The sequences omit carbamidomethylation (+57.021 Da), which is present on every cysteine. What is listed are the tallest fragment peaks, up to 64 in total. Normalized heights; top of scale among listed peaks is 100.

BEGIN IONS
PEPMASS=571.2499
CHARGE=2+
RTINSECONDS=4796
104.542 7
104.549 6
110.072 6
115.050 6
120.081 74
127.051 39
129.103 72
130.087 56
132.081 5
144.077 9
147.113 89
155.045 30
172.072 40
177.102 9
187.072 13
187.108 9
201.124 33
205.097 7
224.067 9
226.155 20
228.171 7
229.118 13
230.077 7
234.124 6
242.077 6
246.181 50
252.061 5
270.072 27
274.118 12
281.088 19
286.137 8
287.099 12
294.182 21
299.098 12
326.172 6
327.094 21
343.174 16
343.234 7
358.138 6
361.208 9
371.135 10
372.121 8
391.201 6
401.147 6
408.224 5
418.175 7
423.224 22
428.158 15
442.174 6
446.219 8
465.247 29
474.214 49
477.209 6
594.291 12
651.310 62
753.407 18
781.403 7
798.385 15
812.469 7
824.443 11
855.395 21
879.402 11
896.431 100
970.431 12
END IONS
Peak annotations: y1 +K = 147.113; y2 +F = 294.182; y3 +N = 408.224; y4 +G = 465.247; y5 +E = 594.291; y6 +G = 651.310; y7 +F = 798.385; y8 +G = 855.395; y9 +D = 970.431; b2 +GN = 172.072; b3 +D = 287.099; y1-H2O = 129.103; y1-NH3 = 130.087; y3-NH3 = 391.201; y9-NH3++ = 477.209; b2-NH3 = 155.045; b3-NH3 = 270.072; b4-NH3 = 327.094; a2 = 144.077; int. GF-CO = 177.102; int. GE = 187.072; int. GF = 205.097; int. ND = 230.077; int. GEGN = 358.138; imm F = 120.081
Ranked matches:
1. GNDGFGEGNFK (high)
Elemental formula: C49H68N14O18
Mass error: +1.4 ppm
Intensity explained: 52%
Bonds covered: 9 of 10
Measured neutral mass: 1140.485 Da
Further peaks fit a co-eluting peptide: RGEMPPIDVK (2+, m/z 571.31): y2 = 246.181; b3 = 343.174; y3 = 361.208; b4 = 474.214; b7 = 781.403; b8 = 896.431

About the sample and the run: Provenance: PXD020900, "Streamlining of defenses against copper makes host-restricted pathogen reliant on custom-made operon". The sample under study is from Bordetella bronchiseptica. Experimental condition: material: cells; medium: Stainer-Scholte medium. The peptides result from digestion with trypsin. Mass spectrometer used: Q Exactive.